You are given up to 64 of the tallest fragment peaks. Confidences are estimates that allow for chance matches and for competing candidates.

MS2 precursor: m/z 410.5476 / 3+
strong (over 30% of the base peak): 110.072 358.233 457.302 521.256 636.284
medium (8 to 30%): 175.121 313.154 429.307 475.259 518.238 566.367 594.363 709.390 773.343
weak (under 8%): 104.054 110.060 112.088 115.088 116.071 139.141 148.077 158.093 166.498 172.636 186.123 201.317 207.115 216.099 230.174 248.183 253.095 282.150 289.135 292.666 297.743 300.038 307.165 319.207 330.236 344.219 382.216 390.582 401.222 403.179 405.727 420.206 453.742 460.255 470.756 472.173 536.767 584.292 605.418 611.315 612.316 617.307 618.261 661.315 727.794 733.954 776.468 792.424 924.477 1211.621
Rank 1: [TMT6plex]-QVHDTNMR
Confidence: 99%
Chemical formula: C47[13C]4H85N16[15N]O16S
Calculated monoisotopic mass: 1228.6185 Da
Precursor error: +2.0 ppm
Intensity explained: 75%
Bonds covered: 7 of 7
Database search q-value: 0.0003
Fragment matches:
104.054: M immonium
110.072: H immonium
112.088: R-NH3 immonium
158.093: y1-NH3
175.121: y1
216.099: int. TN
230.174: cleaved tag
253.095: int. HD
289.135: y2-NH3
330.236: a1
358.233: b1
403.179: y3-NH3
405.727: b5++
420.206: y3
429.307: a2
453.742: b6-H2O++
457.302: b2
521.256: y4
566.367: a3
594.363: b3
636.284: y5
709.390: b4
773.343: y6
792.424: b5-H2O
924.477: b6

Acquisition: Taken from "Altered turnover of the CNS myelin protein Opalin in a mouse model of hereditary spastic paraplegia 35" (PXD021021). The biological source of the sample is Mus musculus. The protease used was trypsin. Acquisition instrument: LTQ Orbitrap Velos. The software merged each recognised isotope cluster into one peak at charge 1.